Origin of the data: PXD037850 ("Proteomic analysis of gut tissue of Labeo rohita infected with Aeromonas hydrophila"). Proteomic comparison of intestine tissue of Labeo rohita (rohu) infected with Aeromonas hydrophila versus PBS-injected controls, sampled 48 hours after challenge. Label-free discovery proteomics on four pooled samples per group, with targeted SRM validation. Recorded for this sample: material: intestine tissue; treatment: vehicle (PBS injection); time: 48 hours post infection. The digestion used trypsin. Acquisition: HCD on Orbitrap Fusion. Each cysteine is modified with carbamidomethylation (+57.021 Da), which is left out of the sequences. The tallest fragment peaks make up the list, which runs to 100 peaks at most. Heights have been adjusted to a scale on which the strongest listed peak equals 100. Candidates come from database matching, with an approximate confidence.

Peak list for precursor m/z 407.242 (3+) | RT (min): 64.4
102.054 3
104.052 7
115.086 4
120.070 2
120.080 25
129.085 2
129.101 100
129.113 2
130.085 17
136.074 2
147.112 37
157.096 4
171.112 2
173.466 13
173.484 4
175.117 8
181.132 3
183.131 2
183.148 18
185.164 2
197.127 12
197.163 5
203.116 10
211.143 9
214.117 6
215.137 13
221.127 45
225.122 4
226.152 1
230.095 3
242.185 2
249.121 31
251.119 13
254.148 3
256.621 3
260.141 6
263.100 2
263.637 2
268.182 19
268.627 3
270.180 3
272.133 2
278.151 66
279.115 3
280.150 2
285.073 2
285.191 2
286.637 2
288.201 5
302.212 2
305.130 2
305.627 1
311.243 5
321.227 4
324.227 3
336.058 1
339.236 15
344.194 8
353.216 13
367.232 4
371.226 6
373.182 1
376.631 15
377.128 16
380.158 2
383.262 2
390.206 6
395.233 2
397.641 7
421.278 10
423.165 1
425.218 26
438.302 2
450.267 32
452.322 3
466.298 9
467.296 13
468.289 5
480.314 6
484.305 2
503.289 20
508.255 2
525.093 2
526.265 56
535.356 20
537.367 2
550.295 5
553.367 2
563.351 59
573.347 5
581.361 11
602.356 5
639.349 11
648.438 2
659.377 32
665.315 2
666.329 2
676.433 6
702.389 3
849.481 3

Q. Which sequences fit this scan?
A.
1. ELKPIITFMK (99%)

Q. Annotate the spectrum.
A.
102.054,a1
104.052,Imm-M
120.080,Imm-F
129.101,y1-H2O
130.085,y1-NH3
147.112,y1
215.137,a2
225.122,b2-H2O
260.141,y2-H2O
263.637,y4++
278.151,y2
324.227,internal PII
339.236,internal LKP
353.216,b3-H2O
371.226,b3
380.158,internal TFM
425.218,y3
450.267,b4-H2O
452.322,internal LKPI
508.255,y4-H2O
526.265,y4
553.367,a5
563.351,b5-H2O
581.361,b5
639.349,y5
676.433,b6-H2O
849.481,y7

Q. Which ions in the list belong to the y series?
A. y1, y2, y3, y4, y5 and y7.

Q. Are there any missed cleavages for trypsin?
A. No, none.

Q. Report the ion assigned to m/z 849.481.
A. The peak at m/z 849.481 belongs to y7, i.e. the last 7 residues (PIITFMK), charge 1+.